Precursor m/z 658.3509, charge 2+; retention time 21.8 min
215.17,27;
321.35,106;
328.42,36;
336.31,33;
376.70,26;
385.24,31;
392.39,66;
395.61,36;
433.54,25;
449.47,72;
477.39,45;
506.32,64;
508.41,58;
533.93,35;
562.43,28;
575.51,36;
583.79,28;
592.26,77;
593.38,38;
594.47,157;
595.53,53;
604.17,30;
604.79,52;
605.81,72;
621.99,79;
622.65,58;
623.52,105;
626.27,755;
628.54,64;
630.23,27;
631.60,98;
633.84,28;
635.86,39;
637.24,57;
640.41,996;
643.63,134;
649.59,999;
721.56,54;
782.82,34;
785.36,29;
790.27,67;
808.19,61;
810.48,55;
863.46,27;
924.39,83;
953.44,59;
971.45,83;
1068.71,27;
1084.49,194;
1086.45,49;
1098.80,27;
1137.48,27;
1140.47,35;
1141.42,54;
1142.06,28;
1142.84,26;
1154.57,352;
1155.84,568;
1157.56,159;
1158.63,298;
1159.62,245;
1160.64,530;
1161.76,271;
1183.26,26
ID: [TMTpro]-SNSQSYIGR
P(correct): 99%
Lower-ranked matches: none
Modified residues: a TMTpro tag on the N-terminus
Chemical formula: C49[13C]7H91N15[15N]2O19
Monoisotopic mass: 1314.6853 Da
Matched intensity: 22%
Backbone bonds with an ion: 5 of 8
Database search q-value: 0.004
Protein's organism: Homo sapiens
Observed mass: 1314.687 Da
Ions assigned: 215.17 [y2-17] | 392.39 [b1] | 506.32 [b2] | 649.59 [parent-18^2+] | 790.27 [b5-18] | 810.48 [y7] | 924.39 [y8] | 953.44 [b6-18] | 971.45 [b6] | 1084.49 [b7] | 1141.42 [b8]

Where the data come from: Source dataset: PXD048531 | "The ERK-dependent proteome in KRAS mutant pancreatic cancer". The sample was taken from Homo sapiens. Urea lysis, reduction/alkylation, LysC/trypsin digestion, TMTpro 16-plex labelling, high-pH RP fractionation (24 proteome fractions; Fe-NTA then TiO2 phosphoenrichment), nanoLC C18 120 min on Orbitrap Fusion Lumos, SPS-MS3 for proteome, HCD MS2 for phosphoproteome. Conditions of this sample: material: cultured cells; health: pancreatic ductal adenocarcinoma (KRAS mutant); extract: total peptides (global proteome); multiplexed conditions: SCH772984 1 uM vs vehicle (DMSO), 1 h and 24 h; fraction: 16. Digestion was done with trypsin. Precursors were fragmented using CID; instrument: Orbitrap Fusion Lumos. Expect fragment mass errors of up to 0.5 m/z.